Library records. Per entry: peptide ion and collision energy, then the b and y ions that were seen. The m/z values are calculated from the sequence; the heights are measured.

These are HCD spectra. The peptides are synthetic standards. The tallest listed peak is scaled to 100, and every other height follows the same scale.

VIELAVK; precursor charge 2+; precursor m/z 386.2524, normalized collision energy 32
147.113	81	y1
213.160	19	b2
246.181	44	y2
317.218	61	y3
430.302	36	y4
559.345	100	y5
672.429	56	y6

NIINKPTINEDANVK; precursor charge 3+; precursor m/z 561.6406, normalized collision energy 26
147.113	1	y1
228.134	23	b2
341.218	3	b3
395.190	1	y7++
431.261	3	y4
546.288	3	y5
550.783	3	y10++
614.830	11	y11++
671.852	23	y12++
675.331	3	y6
728.394	100	y13++
781.457	2	b7
784.936	2	y14++
789.374	7	y7
1100.558	19	y10

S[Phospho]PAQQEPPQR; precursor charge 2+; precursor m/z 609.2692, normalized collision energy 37
175.119	9	y1
265.058	7	b2
336.096	8	b3
400.230	9	y3
497.283	100	y4
525.770	2	y9++
626.326	18	y5
754.384	25	y6
882.443	90	y7
953.480	9	y8

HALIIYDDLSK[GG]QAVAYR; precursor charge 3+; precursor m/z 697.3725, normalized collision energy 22
175.119	27	y1
209.103	55	b2
322.187	22	b3
338.182	30	y2
409.219	80	y3
435.271	32	b4
475.264	31	y7++
508.288	54	y4
518.780	47	y8++
548.355	49	b5
575.322	19	y9++
579.325	57	y5
632.836	25	y10++
692.367	43	b11++
707.383	91	y6
756.396	20	b12++
771.881	18	y12++
826.446	17	b7
828.423	39	y13++
841.449	23	b14++
884.965	34	y14++
941.473	100	b8
977.026	20	y16++
1054.557	79	b9
1141.589	21	b10

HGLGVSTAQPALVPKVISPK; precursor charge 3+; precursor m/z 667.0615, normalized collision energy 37
147.113	7	y1
195.088	21	b2
244.166	27	y2
276.150	1	b6++
308.172	9	b3
326.674	1	b7++
331.198	25	y3
362.193	9	b8++
365.193	14	b4
384.753	15	y7++
426.222	5	b9++
434.287	2	y8++
444.282	12	y4
464.262	37	b5
474.749	9	b10++
510.267	4	b11++
526.347	13	y10++
543.350	15	y5
551.294	15	b6
566.809	1	b12++
574.874	8	y11++
652.341	26	b7
671.445	7	y6
723.378	31	b8
768.498	100	y7
851.437	60	b9
867.566	18	y8
980.650	14	y9
1019.527	15	b11
1051.687	8	y10
1132.611	8	b12
1148.740	40	y11
1347.836	1	y13

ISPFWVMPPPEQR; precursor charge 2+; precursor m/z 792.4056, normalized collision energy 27
175.119	1	y1
303.178	3	y2
432.220	1	y3
445.245	3	b4
529.273	1	y4
570.287	1	y9++
626.326	6	y5
631.324	7	b5
692.348	14	y11++
723.378	100	y6
730.392	13	b6
735.864	3	y12++
854.419	43	y7
861.433	11	b7
953.487	25	y8
1139.567	11	y9
1286.635	2	y10

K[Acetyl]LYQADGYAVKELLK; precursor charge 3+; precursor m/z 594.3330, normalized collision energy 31
147.113	25	y1
260.197	10	y2
284.197	45	b2
365.247	4	y6++
373.281	8	y3
400.766	8	y7++
447.260	19	b3
482.297	5	y8++
502.324	12	y4
510.808	20	y9++
568.322	9	y10++
575.319	8	b4
603.840	30	y11++
630.419	26	y5
646.356	4	b5
667.869	24	y12++
704.859	4	b12++
729.487	21	y6
749.401	100	y13++
761.401	7	b13++
800.524	36	y7
805.943	19	y14++
818.404	9	b7
963.587	6	y8
981.468	3	b8
1020.609	21	y9
1052.505	2	b9
1135.636	19	y10
1151.573	2	b10
1206.673	43	y11
1334.731	4	y12

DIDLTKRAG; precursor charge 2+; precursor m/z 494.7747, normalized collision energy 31
229.118	34	b2
266.664	2	y5++
303.178	9	y3
323.206	18	y6++
344.145	43	b3
380.719	66	y7++
421.740	6	b7++
431.272	19	y4
437.261	35	y8++
457.229	3	b4
532.320	57	y5
558.277	3	b5
645.404	36	y6
760.431	100	y7

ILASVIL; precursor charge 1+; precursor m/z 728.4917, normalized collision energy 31
227.175	100	b2
245.186	35	y2
298.213	55	b3
344.254	4	y3
385.245	47	b4
484.313	73	b5
597.397	8	b6

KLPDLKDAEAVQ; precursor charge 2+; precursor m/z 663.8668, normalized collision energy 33
147.076	100	y1
242.186	29	b2
246.145	25	y2
317.182	3	y3
454.266	13	b4
505.779	3	b9++
541.298	7	b10++
543.277	7	y10++
567.350	4	b5
590.832	6	b11++
695.445	3	b6
760.384	3	y7
810.472	3	b7
873.468	6	y8
881.509	1	b8
1010.552	4	b9
1081.589	10	b10
1085.547	28	y10
1180.657	10	b11
1198.631	3	y11